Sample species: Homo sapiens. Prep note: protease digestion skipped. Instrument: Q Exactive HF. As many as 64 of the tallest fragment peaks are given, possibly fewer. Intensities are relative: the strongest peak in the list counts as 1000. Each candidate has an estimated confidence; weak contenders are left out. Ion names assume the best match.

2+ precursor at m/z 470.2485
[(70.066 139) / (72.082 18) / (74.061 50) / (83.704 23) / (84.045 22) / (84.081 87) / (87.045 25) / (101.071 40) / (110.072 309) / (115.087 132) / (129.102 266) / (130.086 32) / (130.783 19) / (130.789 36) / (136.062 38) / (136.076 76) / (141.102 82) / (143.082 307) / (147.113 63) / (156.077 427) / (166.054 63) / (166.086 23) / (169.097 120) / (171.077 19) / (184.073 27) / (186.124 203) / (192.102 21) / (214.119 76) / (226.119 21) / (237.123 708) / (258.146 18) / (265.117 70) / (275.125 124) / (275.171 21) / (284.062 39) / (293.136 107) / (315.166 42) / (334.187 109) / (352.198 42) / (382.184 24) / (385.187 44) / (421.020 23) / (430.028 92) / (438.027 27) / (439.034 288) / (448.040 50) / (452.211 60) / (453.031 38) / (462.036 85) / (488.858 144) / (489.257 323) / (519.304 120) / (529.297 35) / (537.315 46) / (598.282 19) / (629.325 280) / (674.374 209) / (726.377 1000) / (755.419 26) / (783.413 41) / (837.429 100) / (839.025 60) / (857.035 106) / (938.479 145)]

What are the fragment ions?
y1 +K at 147.11 | y2 +Q at 275.17 | y5 +PQE at 629.33 | y5++ at 315.17 | y6 +P at 726.38 | b2 +AA at 143.08 | b3 +A at 214.12 | y1-H2O at 129.10 | y1-NH3 at 130.09 | y2-NH3 at 258.15 | a2 at 115.09 | a3 at 186.12 | internal PPQE at 452.21 | Imm-P at 70.07 | Imm-E-H2O at 84.05 | Imm-K-NH3 at 84.08 | Imm-Q at 101.07

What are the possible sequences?
#1 AAAPPQEQK (0.99)